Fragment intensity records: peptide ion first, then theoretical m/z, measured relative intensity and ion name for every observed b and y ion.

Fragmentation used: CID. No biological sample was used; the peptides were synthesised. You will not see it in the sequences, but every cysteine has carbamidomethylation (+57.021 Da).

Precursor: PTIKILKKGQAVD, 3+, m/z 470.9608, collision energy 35
peak 199.108 6.5 "b2"; peak 233.113 6.5 "y2"
peak 333.731 3.2 "b6^2"; peak 397.779 6.5 "b7^2"
peak 432.209 3.2 "y4"; peak 440.287 9.7 "b4"
peak 461.826 16.1 "b8^2"; peak 486.298 3.2 "y9^2"
peak 550.345 9.7 "y10^2"; peak 553.371 3.2 "b5"
peak 554.366 22.6 "b10^2"; peak 589.885 48.4 "b11^2"
peak 606.887 48.4 "y11^2"; peak 617.325 6.5 "y6"
peak 639.419 100.0 "b12^2"; peak 657.411 58.1 "y12^2"
peak 666.455 6.5 "b6"; peak 745.420 3.2 "y7"

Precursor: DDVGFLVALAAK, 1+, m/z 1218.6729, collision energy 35
peak 387.151 2.0 "b4"; peak 402.271 7.0 "y4"
peak 473.308 18.0 "y5"; peak 534.219 5.0 "b5"
peak 572.377 9.0 "y6"; peak 647.304 15.0 "b6"
peak 685.461 8.0 "y7"; peak 746.372 18.0 "b7"
peak 817.409 43.0 "b8"; peak 832.529 7.0 "y8"
peak 889.551 15.0 "y9"; peak 930.493 38.0 "b9"
peak 988.619 100.0 "y10"; peak 1001.530 39.0 "b10"
peak 1072.567 27.0 "b11"; peak 1103.646 57.0 "y11"

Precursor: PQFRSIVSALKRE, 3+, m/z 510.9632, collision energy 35
peak 148.060 2.7 "y1"; peak 226.119 11.0 "b2"
peak 265.148 12.3 "b4^2"; peak 273.174 8.2 "y4^2"
peak 304.162 9.6 "y2"; peak 308.664 23.3 "b5^2"
peak 352.208 45.2 "y6^2"; peak 365.206 43.8 "b6^2"
peak 373.187 2.7 "b3"; peak 401.743 17.8 "y7^2"
peak 414.740 50.7 "b7^2"; peak 432.257 46.6 "y3"
peak 458.285 19.2 "y8^2"; peak 493.775 52.1 "b9^2"
peak 501.801 12.3 "y9^2"; peak 529.288 5.5 "b4"
peak 545.341 46.6 "y4"; peak 550.317 4.1 "b10^2"
peak 579.851 9.6 "y10^2"; peak 614.364 4.1 "b11^2"
peak 616.320 42.5 "b5"; peak 653.385 75.3 "y11^2"
peak 692.415 27.4 "b12^2"; peak 703.410 100.0 "y6"
peak 717.415 76.7 "y12^2"; peak 729.404 43.8 "b6"
peak 802.478 17.8 "y7"; peak 828.473 20.5 "b7"
peak 915.505 4.1 "b8"; peak 986.542 6.8 "b9"
peak 1002.594 1.4 "y9"; peak 1099.626 1.4 "b10"

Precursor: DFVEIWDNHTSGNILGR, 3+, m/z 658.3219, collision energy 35
peak 263.103 14.0 "b2"; peak 345.224 3.0 "y3"
peak 358.706 2.0 "y7^2"; peak 362.171 9.0 "b3"
peak 458.309 1.0 "y4"; peak 477.759 1.0 "y9^2"
peak 491.214 10.0 "b4"; peak 534.781 4.0 "y10^2"
peak 572.352 2.0 "y5"; peak 578.757 1.0 "b9^2"
peak 592.294 14.0 "y11^2"; peak 604.298 23.0 "b5"
peak 629.373 5.0 "y6"; peak 672.796 1.0 "b11^2"
peak 685.334 40.0 "y12^2"; peak 716.405 2.0 "y7"
peak 741.876 46.0 "y13^2"; peak 758.329 2.0 "b13^2"
peak 790.377 6.0 "b6"; peak 806.397 100.0 "y14^2"
peak 814.871 8.0 "b14^2"; peak 817.453 1.0 "y8"
peak 855.932 85.0 "y15^2"; peak 871.413 3.0 "b15^2"
peak 905.404 2.0 "b7"